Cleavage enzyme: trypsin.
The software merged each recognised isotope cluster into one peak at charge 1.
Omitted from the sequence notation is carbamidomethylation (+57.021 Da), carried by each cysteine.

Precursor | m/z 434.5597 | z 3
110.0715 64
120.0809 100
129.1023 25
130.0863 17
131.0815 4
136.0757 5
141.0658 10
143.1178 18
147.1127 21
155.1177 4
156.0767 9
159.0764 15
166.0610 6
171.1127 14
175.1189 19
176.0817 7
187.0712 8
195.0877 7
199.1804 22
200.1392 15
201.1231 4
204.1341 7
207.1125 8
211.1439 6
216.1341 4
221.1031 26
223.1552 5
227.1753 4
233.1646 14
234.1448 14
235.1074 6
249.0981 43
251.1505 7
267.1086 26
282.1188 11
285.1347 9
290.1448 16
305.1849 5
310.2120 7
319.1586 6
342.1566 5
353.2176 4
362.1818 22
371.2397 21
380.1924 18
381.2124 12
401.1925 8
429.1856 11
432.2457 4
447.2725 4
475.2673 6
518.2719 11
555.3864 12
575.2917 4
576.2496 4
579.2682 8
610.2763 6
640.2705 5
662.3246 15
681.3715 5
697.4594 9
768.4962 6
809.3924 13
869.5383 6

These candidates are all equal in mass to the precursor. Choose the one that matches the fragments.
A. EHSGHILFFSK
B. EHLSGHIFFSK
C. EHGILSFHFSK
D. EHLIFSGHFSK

EHLIFSGHFSK, listed as D. For the b and y ions, the match counts are 4 for A, 5 for B, 5 for C and 9 for D.

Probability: 99%
Annotation:
imm(H)	110.0715
imm(F)	120.0809
y1-18	129.1023
y1-17	130.0863
y1	147.1127
internal-GH	195.0877
internal-LI-28	199.1804
internal-FS-28	207.1125
y2-18	216.1341
internal-HL-28	223.1552
internal-LI	227.1753
y2	234.1448
internal-FS	235.1074
b2-18	249.0981
internal-HL	251.1505
b2	267.1086
internal-SGH	282.1188
internal-HF	285.1347
internal-GHF	342.1566
b3-18	362.1818
b3	380.1924
y3	381.2124
internal-FSGH	429.1856
b4-18	475.2673
y4	518.2719
y5	575.2917
y6	662.3246
y7	809.3924